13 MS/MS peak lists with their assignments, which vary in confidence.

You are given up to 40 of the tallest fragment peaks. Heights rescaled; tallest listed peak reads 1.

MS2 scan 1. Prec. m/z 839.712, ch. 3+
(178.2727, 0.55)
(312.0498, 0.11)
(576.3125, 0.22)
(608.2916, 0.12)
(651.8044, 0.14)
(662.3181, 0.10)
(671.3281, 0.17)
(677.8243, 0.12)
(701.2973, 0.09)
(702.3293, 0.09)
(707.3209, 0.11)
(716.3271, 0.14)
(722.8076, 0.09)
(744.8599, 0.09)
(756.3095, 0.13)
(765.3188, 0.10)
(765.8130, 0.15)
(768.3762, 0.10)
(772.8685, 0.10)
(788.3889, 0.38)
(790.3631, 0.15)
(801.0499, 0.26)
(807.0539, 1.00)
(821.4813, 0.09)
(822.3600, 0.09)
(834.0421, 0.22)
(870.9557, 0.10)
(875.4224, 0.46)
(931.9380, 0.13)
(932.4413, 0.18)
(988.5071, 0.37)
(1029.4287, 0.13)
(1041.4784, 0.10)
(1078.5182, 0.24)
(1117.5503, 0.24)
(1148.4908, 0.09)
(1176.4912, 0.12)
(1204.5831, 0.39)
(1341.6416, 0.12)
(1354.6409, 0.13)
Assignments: -
Ranked matches: unidentified

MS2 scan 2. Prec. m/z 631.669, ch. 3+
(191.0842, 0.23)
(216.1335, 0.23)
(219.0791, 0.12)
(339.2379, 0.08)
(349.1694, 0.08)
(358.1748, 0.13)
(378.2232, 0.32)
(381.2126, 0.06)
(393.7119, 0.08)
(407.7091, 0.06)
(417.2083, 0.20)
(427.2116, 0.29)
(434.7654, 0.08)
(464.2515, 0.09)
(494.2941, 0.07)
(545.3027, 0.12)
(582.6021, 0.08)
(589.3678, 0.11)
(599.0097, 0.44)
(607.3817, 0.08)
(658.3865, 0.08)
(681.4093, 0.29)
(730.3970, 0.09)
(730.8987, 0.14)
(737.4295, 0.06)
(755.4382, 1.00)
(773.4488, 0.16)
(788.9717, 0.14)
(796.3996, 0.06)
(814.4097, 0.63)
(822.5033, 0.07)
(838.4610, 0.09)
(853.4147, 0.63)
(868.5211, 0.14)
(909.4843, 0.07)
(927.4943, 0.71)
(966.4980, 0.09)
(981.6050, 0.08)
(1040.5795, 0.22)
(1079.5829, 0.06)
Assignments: 853.4147 y7; 427.2116 y7 2+; 966.4980 y8 +L; 1079.5829 y9 +L; 730.3970 y13 2+; 219.0791 b2 +SM; 358.1748 b7 2+; 814.4097 b8 +V; 407.7091 b8 2+; 927.4943 b9 +L; 464.2515 b9 2+; 1040.5795 b10 +L; 216.1335 y2-H3PO4; 417.2083 y4-H3PO4; 545.3027 y5-H3PO4; 658.3865 y6-H3PO4; 755.4382 y7-H3PO4; 378.2232 y7-H3PO4 2+; 868.5211 y8-H3PO4; 434.7654 y8-H3PO4 2+; 981.6050 y9-H3PO4; 589.3678 y11-H3PO4 2+; 788.9717 y15-H3PO4 2+; 349.1694 b7-H2O 2+; 796.3996 b8-H2O; 909.4843 b9-H2O; 191.0842 a2; 599.0097 p-H3PO4 3+; 339.2379 internal PLK; 381.2126 internal PSPV; 494.2941 internal PSPVL; 607.3817 internal PSPVLL; 730.8987 y13 2+ 13C
Ranked matches:
- SMSKPSPVLLPLKSNS[+79.9663]K (confidence 0.65)
- SMSKPSPVLLPLKS[+79.9663]NSK (confidence 0.30)
The fragments leave the site open.

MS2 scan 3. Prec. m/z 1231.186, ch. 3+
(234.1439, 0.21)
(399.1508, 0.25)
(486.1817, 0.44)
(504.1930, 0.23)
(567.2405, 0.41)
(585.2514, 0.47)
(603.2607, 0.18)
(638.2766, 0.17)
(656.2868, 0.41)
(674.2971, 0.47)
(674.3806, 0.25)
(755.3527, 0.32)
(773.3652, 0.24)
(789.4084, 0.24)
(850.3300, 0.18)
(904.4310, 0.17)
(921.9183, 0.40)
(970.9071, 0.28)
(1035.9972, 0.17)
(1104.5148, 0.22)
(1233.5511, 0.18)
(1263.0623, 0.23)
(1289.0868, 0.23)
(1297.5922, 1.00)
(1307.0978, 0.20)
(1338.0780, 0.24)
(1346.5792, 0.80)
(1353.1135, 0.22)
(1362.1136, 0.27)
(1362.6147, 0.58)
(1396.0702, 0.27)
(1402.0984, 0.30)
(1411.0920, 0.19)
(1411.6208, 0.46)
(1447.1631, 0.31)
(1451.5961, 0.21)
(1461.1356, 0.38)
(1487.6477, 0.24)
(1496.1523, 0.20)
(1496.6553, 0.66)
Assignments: -
Ranked matches: unknown

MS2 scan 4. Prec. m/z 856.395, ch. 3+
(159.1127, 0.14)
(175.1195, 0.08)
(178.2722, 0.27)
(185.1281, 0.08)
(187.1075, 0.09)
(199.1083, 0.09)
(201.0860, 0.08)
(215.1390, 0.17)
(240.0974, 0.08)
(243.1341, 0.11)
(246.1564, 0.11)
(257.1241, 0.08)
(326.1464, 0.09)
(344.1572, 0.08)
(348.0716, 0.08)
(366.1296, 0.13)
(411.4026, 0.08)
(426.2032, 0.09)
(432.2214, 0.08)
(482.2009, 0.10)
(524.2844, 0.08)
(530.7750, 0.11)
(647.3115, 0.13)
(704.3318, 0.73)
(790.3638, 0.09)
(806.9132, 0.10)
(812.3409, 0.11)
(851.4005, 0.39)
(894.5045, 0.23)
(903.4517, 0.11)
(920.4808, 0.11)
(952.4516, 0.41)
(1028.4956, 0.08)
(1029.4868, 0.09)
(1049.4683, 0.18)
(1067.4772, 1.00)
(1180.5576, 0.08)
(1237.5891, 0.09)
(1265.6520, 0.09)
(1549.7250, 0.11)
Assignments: 175.1195 y1 +R; 246.1564 y2 +A; 432.2214 y4 +GE; 647.3115 y6 +NT; 704.3318 y7 +G; 851.4005 y8 +F; 426.2032 y8 2+; 952.4516 y9 +T; 1067.4772 y10 +D; 1180.5576 y11 +I; 1237.5891 y12 +G; 366.1296 b3 +YSD; 920.4808 b8; 344.1572 y7-NH3 2+; 1049.4683 y10-H2O; 1549.7250 y16-H3PO4; 790.3638 b7-NH3; 903.4517 b8-NH3; 185.1281 internal LA; 201.0860 internal EA; 215.1390 internal TL
Ranked matches:
- YSDLNTLLAT[+79.9663]GTGIDTFGNTGEAR (confidence 0.60)
- YSDLNTLLATGT[+79.9663]GIDTFGNTGEAR (confidence 0.35)
The fragments leave the site open.

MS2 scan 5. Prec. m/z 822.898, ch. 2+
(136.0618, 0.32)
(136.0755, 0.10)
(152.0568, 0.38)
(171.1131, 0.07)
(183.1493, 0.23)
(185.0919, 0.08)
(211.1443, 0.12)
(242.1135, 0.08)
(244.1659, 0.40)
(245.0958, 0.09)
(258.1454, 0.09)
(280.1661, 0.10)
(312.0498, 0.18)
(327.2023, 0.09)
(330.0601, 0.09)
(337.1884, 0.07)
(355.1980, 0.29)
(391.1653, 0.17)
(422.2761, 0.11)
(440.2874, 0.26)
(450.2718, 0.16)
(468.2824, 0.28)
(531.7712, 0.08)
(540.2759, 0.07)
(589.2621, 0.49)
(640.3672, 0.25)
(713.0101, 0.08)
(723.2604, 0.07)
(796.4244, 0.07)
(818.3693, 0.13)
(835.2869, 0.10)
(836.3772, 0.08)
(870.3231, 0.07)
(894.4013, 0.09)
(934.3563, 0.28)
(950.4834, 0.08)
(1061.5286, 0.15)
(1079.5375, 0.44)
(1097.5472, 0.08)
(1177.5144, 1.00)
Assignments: -
Ranked matches: not identified

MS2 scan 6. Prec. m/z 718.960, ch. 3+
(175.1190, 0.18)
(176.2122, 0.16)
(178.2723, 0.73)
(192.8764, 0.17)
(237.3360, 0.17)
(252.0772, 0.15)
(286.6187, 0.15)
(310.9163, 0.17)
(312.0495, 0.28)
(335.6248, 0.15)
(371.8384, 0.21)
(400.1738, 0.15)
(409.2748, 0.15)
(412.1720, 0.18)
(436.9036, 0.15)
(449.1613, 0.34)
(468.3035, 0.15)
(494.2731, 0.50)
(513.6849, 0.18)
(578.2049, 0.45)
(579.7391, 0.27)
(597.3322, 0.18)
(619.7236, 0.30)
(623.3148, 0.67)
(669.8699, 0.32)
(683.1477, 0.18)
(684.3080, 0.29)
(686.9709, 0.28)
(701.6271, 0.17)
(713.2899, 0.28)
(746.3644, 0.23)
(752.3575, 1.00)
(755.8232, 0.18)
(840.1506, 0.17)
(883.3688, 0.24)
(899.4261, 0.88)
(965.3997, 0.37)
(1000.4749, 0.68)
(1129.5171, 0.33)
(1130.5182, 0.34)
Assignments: 175.1190 y1 +R; 494.2731 y4 +FTA; 623.3148 y5 +E; 752.3575 y6 +E; 899.4261 y7 +F; 1000.4749 y8 +T; 1129.5171 y9 +E; 755.8232 y12 2+ +HDE; 449.1613 b7 2+; 513.6849 b8 2+ +E; 578.2049 b9 2+ +E; 883.3688 y15-H3PO4 2+; 684.3080 b6-H3PO4; 400.1738 b7-H3PO4 2+; 579.7391 b10-H3PO4 2+; 619.7236 b10-H2O 2+; 713.2899 p-NH3 3+; 1130.5182 y9 13C
Ranked matches:
- KYS[+79.9663]DAHDEETFEEFTAR (confidence 0.98)
Calculated monoisotopic mass: 2153.8579 Da; Intensity explained: 60%

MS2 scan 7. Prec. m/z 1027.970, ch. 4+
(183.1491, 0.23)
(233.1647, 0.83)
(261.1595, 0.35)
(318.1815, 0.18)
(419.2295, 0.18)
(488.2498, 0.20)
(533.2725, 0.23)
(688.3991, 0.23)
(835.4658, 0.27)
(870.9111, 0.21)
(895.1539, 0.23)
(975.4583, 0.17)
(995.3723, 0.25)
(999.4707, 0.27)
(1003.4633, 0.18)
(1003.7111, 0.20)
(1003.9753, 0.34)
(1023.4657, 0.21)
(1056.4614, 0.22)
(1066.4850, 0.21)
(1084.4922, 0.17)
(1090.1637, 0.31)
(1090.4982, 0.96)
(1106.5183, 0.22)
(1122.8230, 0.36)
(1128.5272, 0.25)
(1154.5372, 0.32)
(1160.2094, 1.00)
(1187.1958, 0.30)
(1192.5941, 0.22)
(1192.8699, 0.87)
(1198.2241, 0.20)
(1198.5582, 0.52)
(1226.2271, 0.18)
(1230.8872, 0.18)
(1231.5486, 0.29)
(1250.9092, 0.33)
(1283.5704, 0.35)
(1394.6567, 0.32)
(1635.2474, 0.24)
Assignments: -
Ranked matches: no peptide assigned

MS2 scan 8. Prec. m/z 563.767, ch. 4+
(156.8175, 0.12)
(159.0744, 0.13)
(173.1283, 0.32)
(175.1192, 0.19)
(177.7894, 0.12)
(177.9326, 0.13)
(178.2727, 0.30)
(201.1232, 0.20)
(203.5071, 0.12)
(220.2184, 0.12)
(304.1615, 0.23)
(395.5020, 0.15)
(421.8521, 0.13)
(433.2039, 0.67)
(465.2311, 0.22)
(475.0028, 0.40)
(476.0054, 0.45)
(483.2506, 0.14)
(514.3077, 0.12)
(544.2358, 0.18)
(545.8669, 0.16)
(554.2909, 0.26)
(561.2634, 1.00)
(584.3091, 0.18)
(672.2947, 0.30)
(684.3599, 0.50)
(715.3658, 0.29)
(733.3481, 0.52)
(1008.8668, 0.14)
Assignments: -
Ranked matches: none found

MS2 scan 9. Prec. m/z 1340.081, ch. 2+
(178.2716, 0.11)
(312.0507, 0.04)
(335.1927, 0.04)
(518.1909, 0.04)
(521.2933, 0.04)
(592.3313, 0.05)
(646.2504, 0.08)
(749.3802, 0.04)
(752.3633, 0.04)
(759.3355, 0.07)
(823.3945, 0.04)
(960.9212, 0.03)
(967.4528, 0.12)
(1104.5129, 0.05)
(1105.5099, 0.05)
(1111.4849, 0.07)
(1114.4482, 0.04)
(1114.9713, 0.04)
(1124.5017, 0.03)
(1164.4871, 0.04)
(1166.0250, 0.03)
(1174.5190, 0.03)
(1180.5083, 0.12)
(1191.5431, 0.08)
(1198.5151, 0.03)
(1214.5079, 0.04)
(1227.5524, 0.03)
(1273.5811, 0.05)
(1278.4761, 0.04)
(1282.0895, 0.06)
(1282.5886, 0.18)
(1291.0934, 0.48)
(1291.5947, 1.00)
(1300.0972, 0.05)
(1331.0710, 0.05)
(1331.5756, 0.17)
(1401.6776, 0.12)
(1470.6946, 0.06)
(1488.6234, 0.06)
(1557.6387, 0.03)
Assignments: 335.1927 y3 +TSK; 521.2933 y5 +SV; 592.3313 y6 +A; 752.3633 y7 +C[+57.0215]; 823.3945 y8 +A; 967.4528 y10 +GS; 1104.5129 y11 +H; 1191.5431 y12 +S; 1401.6776 y14 +PI; 960.9212 y18 2+; 518.1909 b4; 646.2504 b5 +Q; 759.3355 b6 +L; 1111.4849 b9 +SQH; 1278.4761 b10 +S[+79.9663]; 1488.6234 b12 +PI; 1174.5190 y12-NH3; 1470.6946 y15-H3PO4; 1180.5083 b10-H3PO4; 1557.6387 b13-H2O; 1114.4482 b20-H2O 2+; 1214.5079 b22-H2O 2+; 1291.0934 p-H3PO4 2+; 1331.0710 p-H2O 2+; 1331.5756 p-NH3 2+; 1105.5099 y11 13C; 1291.5947 p-H3PO4 2+ 13C
Ranked matches:
- [+42.0106]-MESQQLSQHS[+79.9663]PISHGSAC[+57.0215]ASVTSK (confidence 0.98)
Calculated monoisotopic mass: 2678.1466 Da; Intensity explained: 80%

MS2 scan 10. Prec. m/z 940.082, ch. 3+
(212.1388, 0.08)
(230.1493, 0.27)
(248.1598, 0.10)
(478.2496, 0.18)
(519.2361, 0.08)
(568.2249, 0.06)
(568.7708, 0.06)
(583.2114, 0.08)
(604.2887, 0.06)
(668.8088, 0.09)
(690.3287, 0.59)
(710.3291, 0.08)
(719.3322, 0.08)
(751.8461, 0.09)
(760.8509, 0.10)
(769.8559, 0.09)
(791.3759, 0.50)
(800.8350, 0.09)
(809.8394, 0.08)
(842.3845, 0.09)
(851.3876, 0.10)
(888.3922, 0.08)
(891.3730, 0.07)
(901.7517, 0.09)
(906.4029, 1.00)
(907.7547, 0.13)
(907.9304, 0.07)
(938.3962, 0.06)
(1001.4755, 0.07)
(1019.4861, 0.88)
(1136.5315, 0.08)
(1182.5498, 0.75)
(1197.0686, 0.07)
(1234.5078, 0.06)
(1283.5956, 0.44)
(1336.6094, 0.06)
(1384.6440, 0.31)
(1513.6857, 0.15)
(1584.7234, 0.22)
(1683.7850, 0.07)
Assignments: 248.1598 y2 +TK; 478.2496 y4 +TE; 690.3287 y6 +PD; 791.3759 y7 +T; 906.4029 y8 +D; 1019.4861 y9 +I; 1182.5498 y10 +Y; 1283.5956 y11 +T; 1384.6440 y12 +T; 1513.6857 y13 +E; 1584.7234 y14 +A; 1683.7850 y15 +V; 230.1493 b2 +TK; 583.2114 b5 +S[+79.9663]GE; 568.2249 b10 2+; 1234.5078 b11 +V; 888.3922 y8-H2O; 1001.4755 y9-H2O; 212.1388 b2-H2O; 938.3962 b9-H3PO4; 519.2361 b10-H3PO4 2+; 1136.5315 b11-H3PO4; 568.7708 b11-H3PO4 2+; 604.2887 b12-H3PO4 2+; 668.8088 b13-H3PO4 2+; 719.3322 b14-H3PO4 2+; 769.8559 b15-H3PO4 2+; 809.8394 b15-H2O 2+; 851.3876 b16-H3PO4 2+; 891.3730 b16-H2O 2+; 907.9304 b17-H3PO4 2+
Ranked matches:
- TKS[+79.9663]GES[+79.9663]TGKVVAETTYIDTPDTETK (confidence 0.60)
- TKS[+79.9663]GEST[+79.9663]GKVVAETTYIDTPDTETK (confidence 0.25)
- TKSGES[+79.9663]T[+79.9663]GKVVAETTYIDTPDTETK (confidence 0.05)
The fragments leave the site open.

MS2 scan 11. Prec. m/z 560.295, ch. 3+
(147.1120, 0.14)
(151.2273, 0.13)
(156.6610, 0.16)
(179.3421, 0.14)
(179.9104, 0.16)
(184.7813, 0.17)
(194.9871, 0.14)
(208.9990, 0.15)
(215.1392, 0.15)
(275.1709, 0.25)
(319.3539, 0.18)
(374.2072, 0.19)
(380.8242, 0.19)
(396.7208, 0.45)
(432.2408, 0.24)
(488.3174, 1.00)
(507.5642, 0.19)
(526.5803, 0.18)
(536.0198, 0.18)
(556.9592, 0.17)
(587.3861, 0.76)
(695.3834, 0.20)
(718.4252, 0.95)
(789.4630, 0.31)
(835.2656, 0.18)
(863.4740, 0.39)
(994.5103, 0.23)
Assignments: -
Ranked matches: no reliable match

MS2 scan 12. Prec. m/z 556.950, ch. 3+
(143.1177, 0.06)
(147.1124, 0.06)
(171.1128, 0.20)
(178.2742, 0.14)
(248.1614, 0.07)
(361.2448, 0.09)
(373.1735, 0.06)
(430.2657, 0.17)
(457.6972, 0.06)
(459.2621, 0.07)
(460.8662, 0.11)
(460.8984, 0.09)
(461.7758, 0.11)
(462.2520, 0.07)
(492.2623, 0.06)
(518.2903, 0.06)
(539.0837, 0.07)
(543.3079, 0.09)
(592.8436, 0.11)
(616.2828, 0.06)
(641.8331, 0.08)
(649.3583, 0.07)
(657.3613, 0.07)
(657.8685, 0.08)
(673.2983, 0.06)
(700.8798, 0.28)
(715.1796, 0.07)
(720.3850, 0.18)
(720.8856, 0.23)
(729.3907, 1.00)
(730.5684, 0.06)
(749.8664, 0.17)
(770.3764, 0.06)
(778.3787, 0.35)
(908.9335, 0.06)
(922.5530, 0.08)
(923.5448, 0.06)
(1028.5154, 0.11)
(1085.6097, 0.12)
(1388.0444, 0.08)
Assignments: 147.1124 y1 +K; 248.1614 y2 +T; 361.2448 y3 +L; 641.8331 y10 2+; 749.8664 y12 2+ +SE; 778.3787 y13 2+ +G; 171.1128 b2 +IG; 430.2657 y4-H3PO4; 922.5530 y8-H3PO4; 461.7758 y8-H3PO4 2+; 1085.6097 y9-H3PO4; 543.3079 y9-H3PO4 2+; 592.8436 y10-H3PO4 2+; 657.3613 y11-H3PO4 2+; 700.8798 y12-H3PO4 2+; 729.3907 y13-H3PO4 2+; 143.1177 a2; 373.1735 internal GSEV; 657.8685 y11-H3PO4 2+ 13C; 923.5448 y8-H3PO4 13C
Ranked matches:
- IGSEVYHNLKS[+79.9663]LTK (confidence 0.95)
Calculated monoisotopic mass: 1667.8284 Da; Intensity explained: 65%

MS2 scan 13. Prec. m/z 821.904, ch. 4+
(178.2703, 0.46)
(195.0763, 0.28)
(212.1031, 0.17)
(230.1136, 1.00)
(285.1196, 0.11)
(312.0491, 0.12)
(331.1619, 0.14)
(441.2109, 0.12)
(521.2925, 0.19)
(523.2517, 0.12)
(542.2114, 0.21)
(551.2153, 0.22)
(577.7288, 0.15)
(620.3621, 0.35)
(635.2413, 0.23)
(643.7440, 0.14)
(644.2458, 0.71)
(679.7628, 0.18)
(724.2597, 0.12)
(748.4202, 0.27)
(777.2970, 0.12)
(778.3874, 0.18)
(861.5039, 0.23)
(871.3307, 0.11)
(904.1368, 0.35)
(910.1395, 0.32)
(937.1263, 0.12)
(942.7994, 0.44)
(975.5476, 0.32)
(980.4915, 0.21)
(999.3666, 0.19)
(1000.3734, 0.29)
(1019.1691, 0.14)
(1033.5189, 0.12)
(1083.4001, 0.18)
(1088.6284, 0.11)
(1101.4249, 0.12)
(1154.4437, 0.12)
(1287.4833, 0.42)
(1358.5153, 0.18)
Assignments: -
Ranked matches: unassigned

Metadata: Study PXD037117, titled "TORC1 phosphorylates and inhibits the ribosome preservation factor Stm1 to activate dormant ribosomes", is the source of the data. Species in the dataset: Saccharomyces cerevisiae and Homo sapiens. Instrument | Orbitrap Fusion Lumos.